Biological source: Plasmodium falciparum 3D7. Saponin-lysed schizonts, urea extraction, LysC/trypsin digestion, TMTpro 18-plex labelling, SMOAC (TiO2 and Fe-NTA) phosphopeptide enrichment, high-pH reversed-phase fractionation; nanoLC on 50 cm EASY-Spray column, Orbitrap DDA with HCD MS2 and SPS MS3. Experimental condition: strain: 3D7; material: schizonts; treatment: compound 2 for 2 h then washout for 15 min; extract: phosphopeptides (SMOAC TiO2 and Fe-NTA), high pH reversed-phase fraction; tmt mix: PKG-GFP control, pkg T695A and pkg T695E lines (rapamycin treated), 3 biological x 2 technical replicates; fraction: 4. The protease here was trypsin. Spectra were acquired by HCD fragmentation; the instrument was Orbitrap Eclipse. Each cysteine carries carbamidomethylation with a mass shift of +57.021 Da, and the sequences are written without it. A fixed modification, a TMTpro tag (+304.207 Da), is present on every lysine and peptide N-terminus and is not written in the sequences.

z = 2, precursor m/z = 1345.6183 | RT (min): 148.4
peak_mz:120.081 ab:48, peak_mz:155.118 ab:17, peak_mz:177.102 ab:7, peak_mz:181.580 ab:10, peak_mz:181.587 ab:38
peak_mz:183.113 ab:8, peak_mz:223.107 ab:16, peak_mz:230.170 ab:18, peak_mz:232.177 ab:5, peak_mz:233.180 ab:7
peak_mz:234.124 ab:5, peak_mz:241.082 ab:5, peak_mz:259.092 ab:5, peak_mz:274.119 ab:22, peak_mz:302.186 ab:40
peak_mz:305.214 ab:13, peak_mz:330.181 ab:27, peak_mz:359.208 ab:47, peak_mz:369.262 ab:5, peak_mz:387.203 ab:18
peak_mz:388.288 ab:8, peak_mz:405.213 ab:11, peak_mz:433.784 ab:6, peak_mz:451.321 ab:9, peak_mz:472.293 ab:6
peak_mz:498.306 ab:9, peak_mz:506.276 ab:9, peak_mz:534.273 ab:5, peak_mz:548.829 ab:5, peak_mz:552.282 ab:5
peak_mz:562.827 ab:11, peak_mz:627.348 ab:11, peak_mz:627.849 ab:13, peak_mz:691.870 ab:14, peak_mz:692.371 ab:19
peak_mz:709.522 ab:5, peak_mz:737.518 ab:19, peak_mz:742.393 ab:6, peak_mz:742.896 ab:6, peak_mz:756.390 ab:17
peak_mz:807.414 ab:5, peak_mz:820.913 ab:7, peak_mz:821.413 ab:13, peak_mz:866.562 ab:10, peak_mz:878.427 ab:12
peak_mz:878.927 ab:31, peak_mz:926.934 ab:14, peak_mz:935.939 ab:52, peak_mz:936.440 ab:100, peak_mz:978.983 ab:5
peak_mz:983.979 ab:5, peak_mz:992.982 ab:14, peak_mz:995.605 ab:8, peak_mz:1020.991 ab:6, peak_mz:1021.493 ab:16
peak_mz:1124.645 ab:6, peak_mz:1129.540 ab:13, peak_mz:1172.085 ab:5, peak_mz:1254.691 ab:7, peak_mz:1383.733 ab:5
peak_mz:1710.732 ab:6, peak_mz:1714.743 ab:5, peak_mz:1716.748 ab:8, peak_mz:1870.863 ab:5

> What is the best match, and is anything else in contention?
KEEEEEEEDDLGFS(ph)LFG (99%)

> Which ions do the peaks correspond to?
  223.107 y2
  737.518 b1
  866.562 b2
  995.605 b3
  1124.645 b4
  820.913 b8++
  878.427 b9++
  1870.863 b10
  935.939 b10++
  1020.991 b12++
  405.213 y4-H3PO4
  552.282 y5-H3PO4
  926.934 b10-H2O++
  709.522 a1
  120.081 immonium F
  305.214 intact tag
  821.413 b8++ iso1
  936.440 b10++ iso1